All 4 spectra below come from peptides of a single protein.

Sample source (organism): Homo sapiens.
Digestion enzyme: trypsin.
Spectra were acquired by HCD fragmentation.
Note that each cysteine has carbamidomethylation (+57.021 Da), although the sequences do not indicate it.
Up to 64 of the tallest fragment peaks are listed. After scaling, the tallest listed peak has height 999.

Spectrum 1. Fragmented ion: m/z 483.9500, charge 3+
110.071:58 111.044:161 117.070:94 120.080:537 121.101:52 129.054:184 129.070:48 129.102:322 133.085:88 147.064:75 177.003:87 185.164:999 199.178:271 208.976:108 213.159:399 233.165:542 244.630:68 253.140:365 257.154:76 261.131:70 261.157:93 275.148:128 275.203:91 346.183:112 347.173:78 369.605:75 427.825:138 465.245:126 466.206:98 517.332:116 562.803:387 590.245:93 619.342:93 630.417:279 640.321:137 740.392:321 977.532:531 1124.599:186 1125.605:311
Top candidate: LVIFDTMLEIKK
Chance of being right: 99%
Not ruled out: -
Marked peaks:
m/z 185.164: a2
m/z 233.165: int. IF-CO
m/z 120.080: imm. F
m/z 977.532: y8
m/z 213.159: b2
m/z 562.803: y9++
m/z 129.102: y1-H2O
m/z 630.417: y5
m/z 1124.599: y9
m/z 517.332: y4
m/z 619.342: y10++
m/z 261.157: int. IF

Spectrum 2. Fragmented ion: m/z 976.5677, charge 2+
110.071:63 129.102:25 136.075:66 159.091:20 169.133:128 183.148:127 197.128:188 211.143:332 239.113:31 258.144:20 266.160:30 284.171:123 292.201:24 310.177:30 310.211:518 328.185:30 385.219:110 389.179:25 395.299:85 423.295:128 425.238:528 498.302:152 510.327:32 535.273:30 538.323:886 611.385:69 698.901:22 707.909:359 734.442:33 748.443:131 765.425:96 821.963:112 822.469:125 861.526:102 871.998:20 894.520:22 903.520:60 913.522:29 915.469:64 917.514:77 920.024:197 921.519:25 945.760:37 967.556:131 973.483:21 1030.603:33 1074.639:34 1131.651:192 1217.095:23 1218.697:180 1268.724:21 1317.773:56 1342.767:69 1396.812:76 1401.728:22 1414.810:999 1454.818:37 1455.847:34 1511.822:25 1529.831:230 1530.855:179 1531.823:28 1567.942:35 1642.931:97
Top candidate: LPVLDPVSGNVLHILTHK
Chance of being right: 99%
Not ruled out: -
Marked peaks:
m/z 1414.810: y13
m/z 538.323: b5
m/z 425.238: int. PVLD
m/z 310.211: b3
m/z 707.909: y13++
m/z 211.143: b2
m/z 1529.831: y14
m/z 920.024: y17++
m/z 1131.651: y10
m/z 197.128: int. PV
m/z 1218.697: y11
m/z 498.302: y4
m/z 748.443: y6
m/z 967.556: prec-H2O++
m/z 423.295: b4
m/z 169.133: int. PV-CO
m/z 183.148: a2
m/z 822.469: y15++ iso1
m/z 284.171: y2
m/z 821.963: y15++
m/z 385.219: y3
m/z 861.526: y7
m/z 1642.931: y15
m/z 765.425: y14++
m/z 395.299: a4
m/z 1396.812: y13-H2O
m/z 611.385: y5
m/z 110.071: imm. H
m/z 903.520: b17++
m/z 1454.818: b14
m/z 1074.639: y9
m/z 734.442: b7
m/z 510.327: a5
m/z 239.113: int. TH
m/z 328.185: int. VLD
m/z 266.160: y2-H2O
m/z 1511.822: y14-H2O
m/z 129.102: y1-H2O
m/z 292.201: b3-H2O
m/z 698.901: y13-H2O++

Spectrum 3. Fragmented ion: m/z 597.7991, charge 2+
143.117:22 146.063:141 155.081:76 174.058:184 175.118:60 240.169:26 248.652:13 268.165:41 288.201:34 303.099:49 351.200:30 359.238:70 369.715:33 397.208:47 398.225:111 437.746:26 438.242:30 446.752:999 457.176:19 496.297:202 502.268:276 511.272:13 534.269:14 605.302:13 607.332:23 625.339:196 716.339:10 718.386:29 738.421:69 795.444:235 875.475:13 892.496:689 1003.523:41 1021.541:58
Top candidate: [Acetyl]-MEPGLEHALR
Chance of being right: 99%
Not ruled out: -
Marked peaks:
m/z 446.752: y8++
m/z 892.496: y8
m/z 502.268: y9-H2O++
m/z 795.444: y7
m/z 496.297: y4
m/z 625.339: y5
m/z 174.058: b1
m/z 146.063: a1
m/z 398.225: y7++
m/z 155.081: int. PG
m/z 359.238: y3
m/z 738.421: y6
m/z 175.118: y1
m/z 1021.541: y9
m/z 303.099: b2
m/z 397.208: int. EPGL
m/z 268.165: int. PGL
m/z 1003.523: y9-H2O
m/z 288.201: y2
m/z 369.715: y6++
m/z 438.242: y8-NH3++
m/z 437.746: y8-H2O++
m/z 607.332: y5-H2O
m/z 457.176: b4
m/z 534.269: int. PGLEH
m/z 605.302: int. PGLEHA
m/z 511.272: y9++
m/z 875.475: y8-NH3

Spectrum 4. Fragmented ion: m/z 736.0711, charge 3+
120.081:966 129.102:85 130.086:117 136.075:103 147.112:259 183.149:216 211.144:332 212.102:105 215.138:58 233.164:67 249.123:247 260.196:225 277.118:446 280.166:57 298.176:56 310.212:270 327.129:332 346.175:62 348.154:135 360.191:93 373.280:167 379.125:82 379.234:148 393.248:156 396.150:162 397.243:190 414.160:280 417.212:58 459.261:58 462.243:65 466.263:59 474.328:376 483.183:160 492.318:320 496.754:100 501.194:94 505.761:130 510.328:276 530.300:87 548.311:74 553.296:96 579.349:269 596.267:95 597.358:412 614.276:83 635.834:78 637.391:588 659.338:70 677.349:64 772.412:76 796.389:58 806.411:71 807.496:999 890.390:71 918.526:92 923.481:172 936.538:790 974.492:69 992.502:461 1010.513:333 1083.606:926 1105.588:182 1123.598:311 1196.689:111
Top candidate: PLVSISPNDSLFEAVYTLIK
Chance of being right: 99%
Not ruled out: -
Marked peaks:
m/z 807.496: y7
m/z 120.081: imm. F
m/z 1083.606: y9
m/z 936.538: y8
m/z 637.391: y5
m/z 992.502: b10-H2O
m/z 277.118: int. FE
m/z 597.358: b6
m/z 474.328: y4
m/z 1010.513: b10
m/z 327.129: int. PND
m/z 211.144: b2
m/z 492.318: b5-H2O
m/z 1123.598: b11
m/z 414.160: int. SPND
m/z 510.328: b5
m/z 310.212: b3
m/z 579.349: b6-H2O
m/z 147.112: y1
m/z 249.123: int. FE-CO
m/z 260.196: y2
m/z 183.149: a2
m/z 397.243: b4
m/z 1105.588: b11-H2O
m/z 923.481: b9
m/z 373.280: y3
m/z 379.234: b4-H2O
m/z 348.154: int. FEA
m/z 130.086: y1-NH3
m/z 1196.689: y10
m/z 212.102: int. PN
m/z 136.075: imm. Y
m/z 918.526: y8-H2O
m/z 129.102: y1-H2O
m/z 215.138: int. TL
m/z 280.166: int. ISP-H2O
m/z 298.176: int. ISP

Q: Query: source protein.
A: 5'-AMP-activated protein kinase subunit gamma-3 (PRKAG3, Q9UGI9).

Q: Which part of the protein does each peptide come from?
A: MEPGLEHALR (1-10), LVIFDTMLEIKK (203-214), PLVSISPNDSLFEAVYTLIK (283-302), LPVLDPVSGNVLHILTHK (308-325).

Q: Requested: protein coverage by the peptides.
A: Of the 489 residues in the protein, the peptides cover 60, or 12%.